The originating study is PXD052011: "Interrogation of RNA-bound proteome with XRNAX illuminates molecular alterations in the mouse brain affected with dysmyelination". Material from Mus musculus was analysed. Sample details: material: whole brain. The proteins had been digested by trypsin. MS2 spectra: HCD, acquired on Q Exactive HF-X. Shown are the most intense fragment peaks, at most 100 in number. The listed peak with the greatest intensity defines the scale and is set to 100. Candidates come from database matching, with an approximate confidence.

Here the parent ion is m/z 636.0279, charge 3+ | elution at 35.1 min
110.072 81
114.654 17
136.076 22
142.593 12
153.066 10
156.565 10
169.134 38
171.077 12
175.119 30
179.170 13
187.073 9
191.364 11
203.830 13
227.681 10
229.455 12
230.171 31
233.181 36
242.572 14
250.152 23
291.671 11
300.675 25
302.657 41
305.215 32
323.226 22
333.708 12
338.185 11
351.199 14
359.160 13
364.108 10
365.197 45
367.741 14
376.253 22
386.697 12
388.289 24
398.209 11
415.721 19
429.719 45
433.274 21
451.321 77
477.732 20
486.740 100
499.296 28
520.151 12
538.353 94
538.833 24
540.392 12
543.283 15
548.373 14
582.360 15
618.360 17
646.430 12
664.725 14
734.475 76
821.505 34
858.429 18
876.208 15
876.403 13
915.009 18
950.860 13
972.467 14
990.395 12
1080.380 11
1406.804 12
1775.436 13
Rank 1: [+304.2071]-GHTEENLSPVSK[+304.2071] (prob. 99%)
Chemical formula: C70[13C]14H138N18[15N]4O27
Calculated mass: 1905.0453 Da
Error: +8.7 ppm
Intensity explained: 50%
Bond coverage: 9 of 11
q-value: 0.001
Precursor neutral mass: 1905.062 Da
Order taken from the database: G1-H2, P9-V10
Peak annotations: imm H 110.072, b2(2+) 250.152, b3-18(2+) 291.671, b3(2+) 300.675, whole tag 305.215, b4(2+) 365.197, y4(2+) 367.741, b5(2+) 429.719, y1 451.321, b6-18(2+) 477.732, b6(2+) 486.740, b2 499.296, y2 538.353, b7(2+) 543.283, y4 734.475, y5 821.505, b5 858.429, b6 972.467